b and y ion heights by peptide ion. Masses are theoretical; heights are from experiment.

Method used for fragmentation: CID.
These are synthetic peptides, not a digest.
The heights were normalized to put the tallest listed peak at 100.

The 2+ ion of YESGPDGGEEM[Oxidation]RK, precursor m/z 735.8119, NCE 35
293.113(5)[b2] 380.145(5)[b3] 411.692(5)[y7(2+)] 437.167(2)[b4] 450.249(7)[y3] 517.732(10)[y9(2+)] 546.243(15)[y10(2+)] 579.292(7)[y4] 589.759(100)[y11(2+)] 649.246(34)[b6]
654.280(7)[y12(2+)] 662.759(5)[b12(2+)] 765.356(5)[y6] 822.377(78)[y7] 892.332(2)[b9] 937.404(2)[y8] 1021.375(5)[b10] 1034.457(10)[y9] 1091.479(5)[y10] 1178.511(10)[y11]

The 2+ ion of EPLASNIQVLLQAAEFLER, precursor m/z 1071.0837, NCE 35
417.246(21)[y3] 564.314(29)[y4] 595.332(14)[y10(2+)] 612.299(7)[b6] 644.867(7)[y11(2+)] 693.357(36)[y5] 708.896(29)[y12(2+)] 725.383(14)[b7] 764.394(50)[y6] 765.438(21)[y13(2+)]
822.459(7)[y14(2+)] 835.431(86)[y7] 853.441(14)[b8] 865.975(14)[y15(2+)] 901.494(7)[y16(2+)] 952.510(21)[b9] 958.036(29)[y17(2+)] 963.489(93)[y8] 1006.562(36)[y18(2+)] 1076.573(43)[y9]
1178.678(14)[b11] 1189.658(100)[y10] 1288.726(64)[y11] 1306.737(14)[b12] 1377.774(14)[b13] 1416.785(71)[y12] 1448.811(7)[b14] 1529.869(21)[y13] 1577.853(14)[b15] 1643.911(21)[y14]
1724.922(7)[b16] 1730.944(21)[y15]

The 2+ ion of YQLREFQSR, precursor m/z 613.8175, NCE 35
175.119(6)[y1] 262.151(10)[y2] 269.143(2)[y4(2+)] 292.129(48)[b2] 390.210(13)[y3] 405.213(11)[b3] 411.714(6)[y6(2+)] 419.216(2)[b6(2+)] 468.257(26)[y7(2+)] 526.762(10)[b8(2+)]
532.286(6)[y8(2+)] 537.278(100)[y4] 561.314(29)[b4] 666.321(64)[y5] 690.357(48)[b5] 822.422(2)[y6] 837.425(25)[b6] 935.506(5)[y7] 965.484(56)[b7] 1052.516(40)[b8]

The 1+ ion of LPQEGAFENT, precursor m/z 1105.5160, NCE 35
339.203(1)[b3] 363.151(1)[y3] 468.245(16)[b4] 510.219(2)[y4] 525.267(6)[b5] 581.257(1)[y5] 596.304(35)[b6] 638.278(4)[y6] 743.372(45)[b7] 767.321(17)[y7]
872.415(75)[b8] 895.379(24)[y8] 986.458(100)[b9] 992.432(48)[y9]

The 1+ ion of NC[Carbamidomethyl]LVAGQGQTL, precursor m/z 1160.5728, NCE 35
388.165(6)[b3] 487.233(12)[b4] 546.288(4)[y5] 558.270(17)[b5] 603.310(58)[y6] 615.292(7)[b6] 674.347(100)[y7] 743.350(46)[b7] 773.415(29)[y8] 800.372(19)[b8]
886.499(23)[y9] 928.431(72)[b9] 1029.478(99)[b10] 1046.530(18)[y10]

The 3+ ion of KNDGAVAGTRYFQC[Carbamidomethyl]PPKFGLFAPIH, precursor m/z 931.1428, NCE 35
358.172(4)[b3] 366.214(11)[y3] 437.251(4)[y4] 486.231(2)[b5] 584.319(2)[y5] 585.299(3)[b6] 612.350(7)[y11(2+)] 640.823(2)[b12(2+)] 656.336(3)[b7] 692.366(2)[y12(2+)]
697.403(2)[y6] 704.852(5)[b13(2+)] 713.358(3)[b8] 754.425(5)[y7] 756.395(1)[y13(2+)] 784.867(8)[b14(2+)] 814.405(1)[b9] 829.929(1)[y14(2+)] 833.394(5)[b15(2+)] 881.920(2)[b16(2+)]
901.493(8)[y8] 945.968(6)[b17(2+)] 970.506(2)[b10] 989.511(2)[y16(2+)] 1019.502(6)[b18(2+)] 1029.588(2)[y9] 1040.035(3)[y17(2+)] 1048.013(2)[b19(2+)] 1068.546(21)[y18(2+)] 1104.065(20)[y19(2+)]
1126.641(5)[y10] 1133.570(2)[b11] 1153.599(13)[y20(2+)] 1178.089(15)[b21(2+)] 1189.117(2)[y21(2+)] 1213.607(79)[b22(2+)] 1217.628(27)[y22(2+)] 1223.693(10)[y11] 1262.134(5)[b23(2+)] 1275.142(6)[y23(2+)]
1280.638(3)[b12] 1318.676(100)[b24(2+)] 1332.163(15)[y24(2+)] 1383.724(2)[y12] 1408.697(3)[b13] 1568.727(3)[b14]

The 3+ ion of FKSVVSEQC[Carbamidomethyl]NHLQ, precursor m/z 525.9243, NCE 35
199.113(1)[y3(2+)] 260.160(6)[y2] 276.171(8)[b2] 281.173(3)[b5(2+)] 324.689(2)[b6(2+)] 336.150(8)[y5(2+)] 363.203(2)[b3] 389.211(8)[b7(2+)] 397.219(13)[y3] 400.179(25)[y6(2+)]
453.240(34)[b8(2+)] 462.271(21)[b4] 464.701(16)[y7(2+)] 508.217(100)[y8(2+)] 511.262(43)[y4] 533.255(3)[b9(2+)] 557.751(13)[y9(2+)] 561.340(37)[b5] 590.277(8)[b10(2+)] 607.285(5)[y10(2+)]
648.372(10)[b6] 650.801(16)[y11(2+)] 658.806(18)[b11(2+)] 671.293(47)[y5] 714.849(26)[y12(2+)] 715.348(84)[b12(2+)] 777.414(15)[b7] 799.352(18)[y6] 905.473(12)[b8] 928.394(1)[y7]
1015.426(3)[y8]

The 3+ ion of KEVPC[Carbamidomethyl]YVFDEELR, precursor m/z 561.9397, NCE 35
175.119(2)[y1] 258.145(2)[b2] 288.203(5)[y2] 307.652(3)[b5(2+)] 331.161(4)[y5(2+)] 357.213(28)[b3] 389.184(24)[b6(2+)] 404.695(45)[y6(2+)] 417.246(8)[y3] 438.718(82)[b7(2+)]
454.266(21)[b4] 512.252(40)[b8(2+)] 535.761(5)[y8(2+)] 546.288(17)[y4] 614.297(15)[b5] 615.777(4)[y9(2+)] 634.287(6)[b10(2+)] 661.315(38)[y5] 664.303(46)[y10(2+)] 698.808(8)[b11(2+)]
713.837(2)[y11(2+)] 755.350(12)[b12(2+)] 777.360(44)[b6] 778.359(20)[y12(2+)] 808.384(100)[y6] 876.428(28)[b7] 907.452(10)[y7] 1023.497(2)[b8] 1070.515(2)[y8]

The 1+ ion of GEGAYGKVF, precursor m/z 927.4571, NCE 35
393.250(2)[y3] 450.271(8)[y4] 478.193(5)[b5] 535.215(4)[b6] 613.334(5)[y5] 663.310(22)[b7] 684.372(1)[y6] 741.393(12)[y7] 762.378(100)[b8]

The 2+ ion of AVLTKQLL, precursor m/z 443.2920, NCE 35
132.102(5)[y1] 171.113(33)[b2] 245.186(8)[y2] 284.197(14)[b3] 358.239(43)[y6(2+)] 373.245(3)[y3] 377.745(15)[b7(2+)] 385.245(9)[b4] 407.773(4)[y7(2+)] 501.340(11)[y4]
513.340(3)[b5] 602.387(39)[y5] 641.398(9)[b6] 715.471(100)[y6] 754.482(34)[b7]

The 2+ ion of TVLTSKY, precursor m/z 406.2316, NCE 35
182.081(5)[y1] 201.123(41)[b2] 306.174(3)[y5(2+)] 310.176(1)[y2] 314.207(8)[b3] 315.695(2)[b6(2+)] 355.708(1)[y6(2+)] 397.208(25)[y3] 415.255(2)[b4] 498.256(15)[y4]
502.287(3)[b5] 611.340(100)[y5] 630.382(8)[b6]

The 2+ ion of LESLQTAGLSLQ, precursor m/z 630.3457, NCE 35
243.134(2)[b2] 260.160(7)[y2] 330.166(2)[b3] 347.193(31)[y3] 443.250(3)[b4] 460.277(10)[y4] 517.298(100)[y5] 571.309(34)[b5] 588.335(28)[y6] 672.356(17)[b6]
689.383(53)[y7] 743.393(76)[b7] 800.415(7)[b8] 817.441(9)[y8] 913.499(51)[b9] 930.525(3)[y9] 1000.531(9)[b10] 1017.557(1)[y10] 1113.615(17)[b11]

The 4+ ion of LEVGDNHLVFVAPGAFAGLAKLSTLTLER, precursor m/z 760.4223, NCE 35
243.134(3)[b2] 489.256(2)[b9(2+)] 518.293(1)[y4] 562.790(6)[b10(2+)] 566.340(1)[y10(2+)] 582.337(38)[y17(3+)] 606.016(9)[y18(3+)] 612.325(7)[b11(2+)] 631.377(2)[y5] 639.039(2)[y19(3+)]
647.843(15)[b12(2+)] 651.393(7)[y12(2+)] 686.912(6)[y13(2+)] 688.061(3)[y20(3+)] 696.370(3)[b13(2+)] 703.049(2)[b21(3+)] 721.084(1)[y21(3+)] 724.880(1)[b14(2+)] 732.425(4)[y6] 740.744(2)[b22(3+)]
795.964(2)[y15(2+)] 819.457(3)[y7] 824.475(4)[y16(2+)] 833.933(1)[b16(2+)] 842.479(5)[y24(3+)] 869.452(2)[b17(2+)] 873.001(100)[y17(2+)] 878.437(3)[b8] 897.962(2)[b18(2+)] 899.829(16)[y26(3+)]
908.520(23)[y18(2+)] 912.509(1)[b27(3+)] 932.541(62)[y8] 954.504(2)[b19(2+)] 958.054(9)[y19(2+)] 975.866(7)[y28(3+)] 977.505(4)[b9] 990.023(1)[b20(2+)] 1031.588(12)[y20(2+)] 1054.070(1)[b21(2+)]
1081.123(1)[y21(2+)] 1124.573(2)[b10] 1223.642(2)[b11] 1294.679(6)[b12]